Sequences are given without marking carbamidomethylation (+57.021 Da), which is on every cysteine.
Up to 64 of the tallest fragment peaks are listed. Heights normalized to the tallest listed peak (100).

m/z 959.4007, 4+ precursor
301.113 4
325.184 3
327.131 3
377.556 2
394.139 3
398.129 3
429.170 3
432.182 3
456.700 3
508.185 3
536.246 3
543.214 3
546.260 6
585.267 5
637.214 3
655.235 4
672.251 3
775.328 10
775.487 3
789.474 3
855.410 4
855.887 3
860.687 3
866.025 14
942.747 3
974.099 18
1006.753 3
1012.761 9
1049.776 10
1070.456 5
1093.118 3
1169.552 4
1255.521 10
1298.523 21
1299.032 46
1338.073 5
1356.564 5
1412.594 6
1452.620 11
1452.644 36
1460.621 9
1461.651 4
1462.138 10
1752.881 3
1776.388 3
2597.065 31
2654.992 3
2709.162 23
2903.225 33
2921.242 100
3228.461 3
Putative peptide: DQGNQEQDPNISN(-17.03)GEEEEEKEPGEVGTHNDNQER
Conf.: very low, 30%
Close rivals: none in contention
Ion assignments: 546.260 y4; 775.328 y6; 456.700 y7(2+); 1070.456 y9; 585.267 y10(2+); 1452.644 y13; 1298.523 y23(2+); 866.025 y23(3+); 2709.162 y24; 1460.621 y26(2+); 974.099 y26(3+); 301.113 b3; 543.214 b5; 672.251 b6; 2903.225 y26-NH3; 398.129 b4-NH3; 655.235 b6-NH3; 325.184 internal PNI; 327.131 internal DPN; 429.170 internal GNQE; 1299.032 y23(2+) M+1

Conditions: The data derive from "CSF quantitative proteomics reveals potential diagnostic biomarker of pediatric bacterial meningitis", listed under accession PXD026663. organism=Homo sapiens. Proteins were subjected to digestion with trypsin. What were the spectra measured on? Q Exactive. The peak lists were processed by MaxQuant, which moves fragments of known charge to their 1+ m/z.